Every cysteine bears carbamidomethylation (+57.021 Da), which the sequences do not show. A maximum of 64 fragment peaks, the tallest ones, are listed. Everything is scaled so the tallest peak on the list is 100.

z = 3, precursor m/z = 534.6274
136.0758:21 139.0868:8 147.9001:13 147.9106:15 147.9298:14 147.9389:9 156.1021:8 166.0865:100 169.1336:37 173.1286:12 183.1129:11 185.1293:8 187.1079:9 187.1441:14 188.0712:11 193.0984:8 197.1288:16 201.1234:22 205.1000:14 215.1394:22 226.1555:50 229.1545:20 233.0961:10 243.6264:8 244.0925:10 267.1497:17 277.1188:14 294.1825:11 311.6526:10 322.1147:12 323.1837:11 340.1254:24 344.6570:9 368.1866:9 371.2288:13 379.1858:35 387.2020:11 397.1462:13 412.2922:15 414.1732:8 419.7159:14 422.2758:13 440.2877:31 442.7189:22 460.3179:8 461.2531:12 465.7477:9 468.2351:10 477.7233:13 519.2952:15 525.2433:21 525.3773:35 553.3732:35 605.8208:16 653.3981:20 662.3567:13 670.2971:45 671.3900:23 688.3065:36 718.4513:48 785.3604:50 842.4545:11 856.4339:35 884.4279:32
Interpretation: SDHGKYPVPKTILF - 99%
Formula: C76H116N18O20
Calculated monoisotopic mass: 1600.8613 Da
Share of listed intensity explained: 48%
Bond coverage: 9 of 13
Protein match: Torsin-1B (CELE_T09B4.2, O02163)
Protein positions: 243-256
Precursor neutral mass: 1600.860 Da
Peak labels: 136.0758 Y immonium, 166.0865 y1, 294.1825 internal-PVP, 322.1147 b3-H2O, 323.1837 internal-HGK, 340.1254 b3, 344.6570 b6^2, 397.1462 b4, 422.2758 internal-PVPK, 440.2877 internal-PKTI, 442.7189 b8^2, 525.2433 b5, 553.3732 internal-PKTIL, 605.8208 b11^2, 662.3567 b12^2, 670.2971 b6-H2O, 688.3065 b6, 718.4513 y6, 785.3604 b7, 856.4339 a8, 884.4279 b8

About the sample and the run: Taxon: Caenorhabditis elegans. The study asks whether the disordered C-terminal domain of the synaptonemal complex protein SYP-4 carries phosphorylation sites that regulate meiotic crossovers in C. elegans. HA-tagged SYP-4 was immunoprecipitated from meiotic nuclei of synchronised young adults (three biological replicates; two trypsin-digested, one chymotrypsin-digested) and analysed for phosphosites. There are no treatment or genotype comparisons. Sample details: strain: syp-4::ha(ie29); gfp::cosa-1(meIs8); genotype: HA-tagged SYP-4, GFP-tagged COSA-1; material: meiotic nuclei from germline; time: young adult (48 hours after L1); medium: peptone-enriched nematode growth medium with E. coli OP50; treatment: bait: anti-HA antibody (SYP-4::HA); extract: anti-HA immunoprecipitation, in-gel digestion. The enzyme used for digestion was chymotrypsin.